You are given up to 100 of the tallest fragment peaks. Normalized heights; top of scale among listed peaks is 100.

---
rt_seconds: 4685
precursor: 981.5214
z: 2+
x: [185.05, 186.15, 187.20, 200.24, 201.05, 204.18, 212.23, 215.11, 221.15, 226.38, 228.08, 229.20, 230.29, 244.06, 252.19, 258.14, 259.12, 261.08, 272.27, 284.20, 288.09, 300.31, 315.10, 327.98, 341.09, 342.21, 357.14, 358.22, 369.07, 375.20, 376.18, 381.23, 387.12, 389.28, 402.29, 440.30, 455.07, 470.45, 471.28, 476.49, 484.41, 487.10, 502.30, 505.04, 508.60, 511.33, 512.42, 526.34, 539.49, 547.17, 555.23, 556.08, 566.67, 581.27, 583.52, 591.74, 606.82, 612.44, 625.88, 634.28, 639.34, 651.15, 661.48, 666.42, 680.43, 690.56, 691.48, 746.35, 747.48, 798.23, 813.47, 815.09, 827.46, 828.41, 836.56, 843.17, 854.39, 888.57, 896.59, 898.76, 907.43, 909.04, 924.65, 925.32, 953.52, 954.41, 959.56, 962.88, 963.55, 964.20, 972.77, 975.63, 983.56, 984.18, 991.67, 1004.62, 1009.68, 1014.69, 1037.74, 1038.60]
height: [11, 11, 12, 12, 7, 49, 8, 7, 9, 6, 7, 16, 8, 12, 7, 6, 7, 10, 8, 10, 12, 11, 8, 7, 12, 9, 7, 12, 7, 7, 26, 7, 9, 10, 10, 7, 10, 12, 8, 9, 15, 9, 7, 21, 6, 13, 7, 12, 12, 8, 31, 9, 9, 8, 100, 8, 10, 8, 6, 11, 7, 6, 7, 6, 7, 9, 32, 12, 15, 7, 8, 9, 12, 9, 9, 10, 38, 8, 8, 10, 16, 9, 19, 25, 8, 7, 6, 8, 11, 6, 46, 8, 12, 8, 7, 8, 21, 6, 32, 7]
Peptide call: RIITVPPFLAYGEEGDGK (confidence 99%)
Modifications: none
Error: +1.2 ppm
Explained intensity: 40%
Bond coverage: 10 of 17
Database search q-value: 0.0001
From protein: Peptidyl-prolyl cis-trans isomerase FKBP9 (Fkbp9, Q9Z247)
Location: 219-236
Species: Mus musculus
Precursor neutral mass: 1961.028 Da
Order taken from the database: R1-T4, P7-F8, G15-D16, G17-K18
Fragment matches: y_2 204.18 | y_4 376.18 | y_6 634.28 | y_7 691.48 | y_8 854.39 | y_9 925.32 | y_13²⁺ 690.56 | b_4 484.41 | b_5 583.52 | b_6 680.43 | b_8 924.65 | b_9 1037.74 | b_10²⁺ 555.23 | y_2-NH3 187.20 | y_4-H2O 358.22 | y_9-H2O 907.43 | b_2-H2O 252.19 | a_8 896.59 | p-H2O²⁺ 972.77

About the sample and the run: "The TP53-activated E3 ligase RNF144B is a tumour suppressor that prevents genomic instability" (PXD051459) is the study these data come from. This sample is of Mus musculus origin. The sample: material: oncogene-expressing (E1A, HRas G12V) mouse embryonic fibroblasts; genotype: Rnf144b knockdown (shRNA); medium: DMEM with 10% FBS. Digestion enzyme: trypsin. Mass spectrometer: Orbitrap Eclipse. Fragmentation method: HCD. The fragment scans are low resolution (about ±0.5 m/z).